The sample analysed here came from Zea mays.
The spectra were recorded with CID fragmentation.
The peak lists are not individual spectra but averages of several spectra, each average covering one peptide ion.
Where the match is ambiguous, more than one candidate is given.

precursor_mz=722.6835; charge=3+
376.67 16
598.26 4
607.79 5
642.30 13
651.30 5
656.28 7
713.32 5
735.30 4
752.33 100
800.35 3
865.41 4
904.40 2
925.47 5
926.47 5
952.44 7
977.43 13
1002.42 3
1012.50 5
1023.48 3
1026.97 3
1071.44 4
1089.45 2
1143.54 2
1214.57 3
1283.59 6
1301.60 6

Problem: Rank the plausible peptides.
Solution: LVFEADHISMASIPGMYER
Confidence: almost certain

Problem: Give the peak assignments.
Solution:
y_6^2	376.67
y_4	598.26
b_11^2	607.79
b_12-H2O^2	642.30
b_12^2	651.30
y_6-NH3	735.30
y_6	752.33
y_7	865.41
b_8	925.47
b_8 isotope	926.47
y_8	952.44
y_17^2	977.43
b_9	1012.50
y_9	1023.48
y_18^2	1026.97
b_10	1143.54
b_11	1214.57
b_12-H2O	1283.59
b_12	1301.60

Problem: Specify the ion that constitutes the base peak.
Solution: m/z 752.33 corresponds to y_6, i.e. the last 6 residues (PGMYER), charge 1+.

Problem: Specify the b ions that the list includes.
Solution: b8, b9, b10, b11 and b12.